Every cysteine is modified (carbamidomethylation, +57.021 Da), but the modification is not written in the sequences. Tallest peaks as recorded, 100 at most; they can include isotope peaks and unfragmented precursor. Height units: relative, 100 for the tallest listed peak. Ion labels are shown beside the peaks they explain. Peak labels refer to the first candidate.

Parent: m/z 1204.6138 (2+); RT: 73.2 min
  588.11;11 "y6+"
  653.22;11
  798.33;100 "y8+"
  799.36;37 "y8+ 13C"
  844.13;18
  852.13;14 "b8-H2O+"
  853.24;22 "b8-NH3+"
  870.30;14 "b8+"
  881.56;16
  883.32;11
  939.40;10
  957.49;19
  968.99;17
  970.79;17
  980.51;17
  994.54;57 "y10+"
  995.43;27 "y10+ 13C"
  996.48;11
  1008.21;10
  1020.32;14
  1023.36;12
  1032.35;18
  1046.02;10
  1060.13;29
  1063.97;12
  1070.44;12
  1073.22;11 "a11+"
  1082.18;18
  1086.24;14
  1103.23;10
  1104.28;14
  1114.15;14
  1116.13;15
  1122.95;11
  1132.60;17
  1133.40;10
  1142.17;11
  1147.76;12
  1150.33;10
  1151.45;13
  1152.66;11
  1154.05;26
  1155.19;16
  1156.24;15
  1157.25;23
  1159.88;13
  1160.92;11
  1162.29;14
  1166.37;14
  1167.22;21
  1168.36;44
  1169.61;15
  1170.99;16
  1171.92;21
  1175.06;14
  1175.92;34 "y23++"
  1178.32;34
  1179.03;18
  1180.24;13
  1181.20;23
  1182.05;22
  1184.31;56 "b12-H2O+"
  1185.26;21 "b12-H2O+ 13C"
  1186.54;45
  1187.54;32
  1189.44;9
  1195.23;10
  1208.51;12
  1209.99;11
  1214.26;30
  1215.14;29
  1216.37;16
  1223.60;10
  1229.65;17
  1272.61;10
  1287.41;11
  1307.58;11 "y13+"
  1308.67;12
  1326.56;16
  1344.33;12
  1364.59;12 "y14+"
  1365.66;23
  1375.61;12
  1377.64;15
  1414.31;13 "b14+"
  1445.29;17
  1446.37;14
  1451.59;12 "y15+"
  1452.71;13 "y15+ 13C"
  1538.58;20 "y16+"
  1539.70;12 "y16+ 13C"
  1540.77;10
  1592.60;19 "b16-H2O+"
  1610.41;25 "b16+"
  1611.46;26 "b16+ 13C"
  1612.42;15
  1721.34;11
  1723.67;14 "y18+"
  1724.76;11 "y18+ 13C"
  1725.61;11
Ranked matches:
#1 GYMVSFGQSSGTPDPVPLSAIAVK (0.90)
Mods: none
Monoisotopic mass: 2407.2093 Da
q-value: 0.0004
Residues the ladder does not order: Y2-F6, G7-Q8, T12-D14, P15-V16, P17-L18, S19-K24

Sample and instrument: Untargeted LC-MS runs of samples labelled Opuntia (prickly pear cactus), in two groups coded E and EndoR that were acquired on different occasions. Peptides were produced with trypsin as the protease. Fragmented by CID. Fragment m/z values are accurate only to about 0.5.